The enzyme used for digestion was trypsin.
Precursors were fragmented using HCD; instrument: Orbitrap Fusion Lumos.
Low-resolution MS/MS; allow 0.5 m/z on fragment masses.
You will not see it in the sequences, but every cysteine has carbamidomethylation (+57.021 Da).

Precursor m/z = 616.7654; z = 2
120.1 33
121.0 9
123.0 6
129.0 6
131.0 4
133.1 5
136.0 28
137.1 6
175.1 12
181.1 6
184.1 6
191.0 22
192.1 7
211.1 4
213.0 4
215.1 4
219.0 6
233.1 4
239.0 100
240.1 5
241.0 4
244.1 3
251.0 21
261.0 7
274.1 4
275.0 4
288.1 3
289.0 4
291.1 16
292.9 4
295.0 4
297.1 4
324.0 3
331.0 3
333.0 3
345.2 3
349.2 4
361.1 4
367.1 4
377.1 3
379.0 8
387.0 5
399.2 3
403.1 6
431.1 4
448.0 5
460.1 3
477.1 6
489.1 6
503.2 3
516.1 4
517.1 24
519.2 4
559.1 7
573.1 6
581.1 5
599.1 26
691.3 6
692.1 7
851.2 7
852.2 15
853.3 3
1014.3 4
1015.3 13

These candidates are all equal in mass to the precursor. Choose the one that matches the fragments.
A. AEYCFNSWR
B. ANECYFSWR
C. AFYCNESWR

The peptide is AFYCNESWR (C). Matched b and y ions stand at 5 for A, 5 for B and 9 for C.

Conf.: 0.99
Peak labels: 120.1 [F immonium], 136.0 [Y immonium], 191.0 [a2], 175.1 [y1], 219.0 [b2], 691.3 [y5], 431.1 [y3-NH3], 361.1 [y2]